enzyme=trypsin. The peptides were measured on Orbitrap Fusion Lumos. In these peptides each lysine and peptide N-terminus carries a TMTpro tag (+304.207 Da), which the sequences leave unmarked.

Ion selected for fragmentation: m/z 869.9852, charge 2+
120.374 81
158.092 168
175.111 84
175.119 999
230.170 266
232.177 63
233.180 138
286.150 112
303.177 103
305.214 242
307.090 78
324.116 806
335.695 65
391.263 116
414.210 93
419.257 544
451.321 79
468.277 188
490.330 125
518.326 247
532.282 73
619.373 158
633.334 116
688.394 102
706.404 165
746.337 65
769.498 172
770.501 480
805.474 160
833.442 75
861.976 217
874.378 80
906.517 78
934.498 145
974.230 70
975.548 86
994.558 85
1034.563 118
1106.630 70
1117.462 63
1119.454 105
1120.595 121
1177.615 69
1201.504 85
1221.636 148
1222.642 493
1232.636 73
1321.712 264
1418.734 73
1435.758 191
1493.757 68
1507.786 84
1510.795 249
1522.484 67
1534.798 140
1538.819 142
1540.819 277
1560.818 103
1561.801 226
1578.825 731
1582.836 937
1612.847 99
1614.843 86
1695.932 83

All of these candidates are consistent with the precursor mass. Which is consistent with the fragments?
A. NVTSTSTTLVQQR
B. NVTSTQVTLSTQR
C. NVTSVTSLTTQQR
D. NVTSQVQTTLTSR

C, peptide NVTSVTSLTTQQR. Ion matches (b and y): 8 for A, 9 for B, 15 for C and 7 for D.

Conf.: 99%
Peak assignments: 158.092 is y1-NH3+; 175.119 is y1+; 286.150 is y2-NH3+; 303.177 is y2+; 305.214 is whole tag; 391.263 is a1+; 414.210 is y3-NH3+; 419.257 is b1+; 490.330 is a2+; 518.326 is b2+; 532.282 is y4+; 619.373 is b3+; 633.334 is y5+; 688.394 is b4-H2O+; 706.404 is b4+; 805.474 is b5+; 833.442 is y7+; 906.517 is b6+; 934.498 is y8+; 975.548 is b7-H2O+; 1106.630 is b8+; 1120.595 is y10+; 1221.636 is y11+